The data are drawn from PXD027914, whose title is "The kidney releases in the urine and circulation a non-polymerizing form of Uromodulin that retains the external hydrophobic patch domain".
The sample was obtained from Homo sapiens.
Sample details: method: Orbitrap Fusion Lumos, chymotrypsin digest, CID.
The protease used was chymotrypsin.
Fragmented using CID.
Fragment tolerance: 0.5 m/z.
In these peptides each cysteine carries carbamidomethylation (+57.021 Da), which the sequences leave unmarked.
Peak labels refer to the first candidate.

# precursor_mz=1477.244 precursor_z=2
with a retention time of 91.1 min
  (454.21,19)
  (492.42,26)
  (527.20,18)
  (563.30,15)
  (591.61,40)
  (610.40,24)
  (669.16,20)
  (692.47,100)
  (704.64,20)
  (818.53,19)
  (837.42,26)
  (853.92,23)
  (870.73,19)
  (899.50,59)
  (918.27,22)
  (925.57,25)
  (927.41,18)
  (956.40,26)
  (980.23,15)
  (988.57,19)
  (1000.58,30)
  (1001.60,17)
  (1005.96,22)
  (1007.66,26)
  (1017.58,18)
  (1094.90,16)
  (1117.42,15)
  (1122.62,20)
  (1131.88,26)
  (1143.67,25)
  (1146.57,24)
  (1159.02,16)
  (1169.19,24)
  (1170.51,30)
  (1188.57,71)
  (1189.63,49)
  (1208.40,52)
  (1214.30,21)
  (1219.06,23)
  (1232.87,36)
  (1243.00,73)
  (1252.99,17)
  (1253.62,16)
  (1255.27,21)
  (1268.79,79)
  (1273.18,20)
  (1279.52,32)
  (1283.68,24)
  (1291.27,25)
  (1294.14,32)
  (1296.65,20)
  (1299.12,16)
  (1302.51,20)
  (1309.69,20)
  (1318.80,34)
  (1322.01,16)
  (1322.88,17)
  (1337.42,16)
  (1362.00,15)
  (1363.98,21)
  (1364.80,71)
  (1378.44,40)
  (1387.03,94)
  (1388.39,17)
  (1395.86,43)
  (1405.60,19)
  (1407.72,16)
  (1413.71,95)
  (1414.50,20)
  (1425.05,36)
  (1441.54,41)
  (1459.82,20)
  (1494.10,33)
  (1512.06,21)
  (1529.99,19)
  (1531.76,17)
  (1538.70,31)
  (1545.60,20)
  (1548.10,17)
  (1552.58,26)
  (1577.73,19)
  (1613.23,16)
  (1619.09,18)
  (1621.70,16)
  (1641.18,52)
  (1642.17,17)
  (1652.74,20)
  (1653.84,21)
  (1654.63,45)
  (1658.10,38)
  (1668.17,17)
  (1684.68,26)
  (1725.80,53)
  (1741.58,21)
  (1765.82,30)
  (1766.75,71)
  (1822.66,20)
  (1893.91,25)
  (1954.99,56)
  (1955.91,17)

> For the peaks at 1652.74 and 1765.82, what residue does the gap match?
The observed gap, 113.08, agrees with the residue mass of leucine or isoleucine (L/I), 113.08.

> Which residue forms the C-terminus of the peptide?
Tyrosine [Y].

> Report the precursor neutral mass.
2952.473 Da, from (m/z − 1.00728) × 2.

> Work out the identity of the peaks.
899.50 = y_8+ | 1000.58 = y_9+ | 1188.57 = y_11+ | 492.42 = b_4+ | 692.47 = b_6+ | 1279.52 = b_12+ | 1407.72 = b_13+ | 1652.74 = b_15+ | 1765.82 = b_16+ | 1268.79 = b_24++ | 1283.68 = y_12-H2O+ | 1122.62 = a_11+ | 1001.60 = y_9+ isotope | 1189.63 = y_11+ isotope | 1653.84 = b_15+ isotope

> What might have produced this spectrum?
KHLIVTPSGCGEQNMIGMTPTVIAVHY - 98%

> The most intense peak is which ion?
The ion at m/z 692.47 is b_6+, corresponding to the first 6 residues (KHLIVT), charge 1+.

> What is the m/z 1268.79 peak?
m/z 1268.79 = b_24++; the first 24 residues (KHLIVTPSGCGEQNMIGMTPTVIA), charge 2+.

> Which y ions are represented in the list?
y8, y9 and y11.